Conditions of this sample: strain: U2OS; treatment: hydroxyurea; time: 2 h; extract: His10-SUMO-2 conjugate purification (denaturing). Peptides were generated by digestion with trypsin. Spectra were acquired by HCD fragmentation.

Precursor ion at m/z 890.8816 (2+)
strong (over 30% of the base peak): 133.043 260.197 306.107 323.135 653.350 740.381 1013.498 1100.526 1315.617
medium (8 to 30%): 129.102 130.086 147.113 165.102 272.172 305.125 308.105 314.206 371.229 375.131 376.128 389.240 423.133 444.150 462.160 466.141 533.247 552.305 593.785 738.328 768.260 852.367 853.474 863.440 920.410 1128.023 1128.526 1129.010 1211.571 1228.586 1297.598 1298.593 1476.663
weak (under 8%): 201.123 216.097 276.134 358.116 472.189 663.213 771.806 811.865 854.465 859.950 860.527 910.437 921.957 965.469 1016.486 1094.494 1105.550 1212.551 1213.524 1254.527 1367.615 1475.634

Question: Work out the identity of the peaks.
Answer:
* 129.102 = y_1-18
* 130.086 = y_1-17
* 133.043 = Imm-C(cam)
* 147.113 = y_1
* 201.123 = internal LS
* 216.097 = internal SQ
* 260.197 = y_2
* 306.107 = b_2
* 308.105 = internal FC(+57.02)
* 358.116 = internal C(+57.02)SQ-18
* 371.229 = y_3-18
* 376.128 = internal C(+57.02)SQ
* 389.240 = y_3
* 466.141 = b_3
* 552.305 = y_4
* 653.350 = y_5
* 663.213 = b_5-18
* 738.328 = y_12(2+)
* 740.381 = y_6
* 768.260 = b_6
* 811.865 = y_13(2+)
* 853.474 = y_7
* 1013.498 = y_8
* 1100.526 = y_9
* 1211.571 = y_10-17
* 1228.586 = y_10
* 1297.598 = y_11-18
* 1298.593 = y_11-17
* 1315.617 = y_11

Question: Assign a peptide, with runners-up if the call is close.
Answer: (+43.01)-DFC(+57.02)SQSC(+57.02)LSTYELK 0.99

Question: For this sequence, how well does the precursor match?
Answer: The m/z should be 890.8795 in theory, so the error is +2.4 ppm.

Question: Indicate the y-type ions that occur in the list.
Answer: y1, y2, y3, y4, y5, y6, y7, y8, y9, y10, y11, y12 and y13.

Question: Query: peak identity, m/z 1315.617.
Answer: At m/z 1315.617: y_11, corresponding to the last 11 residues (SQSCLSTYELK), charge 1+.